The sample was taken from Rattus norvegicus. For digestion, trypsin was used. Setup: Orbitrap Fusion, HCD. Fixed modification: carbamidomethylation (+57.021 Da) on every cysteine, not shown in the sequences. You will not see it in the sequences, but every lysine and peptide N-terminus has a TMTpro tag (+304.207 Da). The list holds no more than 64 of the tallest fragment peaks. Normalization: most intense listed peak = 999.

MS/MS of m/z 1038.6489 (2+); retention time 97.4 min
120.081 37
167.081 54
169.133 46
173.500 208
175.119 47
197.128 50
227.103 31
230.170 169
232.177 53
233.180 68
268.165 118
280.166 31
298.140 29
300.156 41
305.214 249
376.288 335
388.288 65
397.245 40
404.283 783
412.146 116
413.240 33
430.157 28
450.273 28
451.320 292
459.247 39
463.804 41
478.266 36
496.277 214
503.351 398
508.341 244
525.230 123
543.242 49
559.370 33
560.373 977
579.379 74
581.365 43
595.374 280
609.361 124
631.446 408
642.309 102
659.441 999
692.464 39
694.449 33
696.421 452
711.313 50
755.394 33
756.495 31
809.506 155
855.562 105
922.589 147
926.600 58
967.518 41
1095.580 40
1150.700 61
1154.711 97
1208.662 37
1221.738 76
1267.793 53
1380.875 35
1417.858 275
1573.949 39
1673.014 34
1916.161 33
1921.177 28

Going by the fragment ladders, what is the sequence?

Precursor m/z 1038.6489 at 2+ works out to 2075.283 Da neutral mass.

y fragments, read from the C-terminus, starting with one water and one proton (19.018):
y1 451.320: +432.302 = K(+304.21)
y2 508.341: +57.021 = G
y3 595.374: +87.033 = S
y4 696.421: +101.047 = T
y5 809.506: +113.085 = L/I
y6 922.589: +113.083 = L/I
y8 1150.700: +228.111 = maybe D + L/I, or E + V, or M + P; order not shown
y9 1221.738: +71.038 = A
y11 1417.858: +196.120 = maybe P + V; order not shown
y ion 1573.949: +156.091 = maybe R, or G + V; order not shown
y ion 1673.014: +99.065 = V
Gap between the last y ion and the whole peptide (MH+): 403.28 = V with the terminal +304.21

b ladder from the N-terminus, baseline proton = 1.007:
b1 404.283: +403.276 = V with the terminal +304.21
b2 503.351: +99.068 = V
b3 560.373: +57.022 = G
b4 659.441: +99.068 = V
b5 756.495: +97.054 = P
b6 855.562: +99.067 = V
b7 926.600: +71.038 = A
b9 1154.711: +228.111 = maybe D + L/I, or E + V, or M + P; order not shown
b10 1267.793: +113.082 = L/I
b11 1380.875: +113.082 = L/I

So far the sequence reads VVGVPVA[228.111]LLTSGK, with masses in place of the unread parts. L = Leu or Ile.

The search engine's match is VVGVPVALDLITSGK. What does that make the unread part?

Gap 228.111 -> LD (228.111)
Its calculated mass is 2075.285 Da, and the precursor gives 2075.283.

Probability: 99%
Annotation:
| m/z | ion |
|---|---|
| 451.320 | y1 +K |
| 508.341 | y2 +G |
| 595.374 | y3 +S |
| 696.421 | y4 +T |
| 809.506 | y5 +I |
| 922.589 | y6 +L |
| 1150.700 | y8 +LD |
| 1221.738 | y9 +A |
| 1417.858 | y11 +PV |
| 1573.949 | y13 +GV |
| 1673.014 | y14 +V |
| 404.283 | b1 +V |
| 503.351 | b2 +V |
| 560.373 | b3 +G |
| 659.441 | b4 +V |
| 756.495 | b5 +P |
| 855.562 | b6 +V |
| 926.600 | b7 +A |
| 1154.711 | b9 +LD |
| 1267.793 | b10 +L |
| 1380.875 | b11 +I |
| 376.288 | a1 |
| 631.446 | a4 |
| 169.133 | int(VP-CO) |
| 197.128 | int(VP) |
| 268.165 | int(PVA) |
| 300.156 | int(ALD) |
| 413.240 | int(ALDL) |
| 496.277 | int(PVALD) |
| 609.361 | int(PVALDL) |
| 305.214 | intact tag |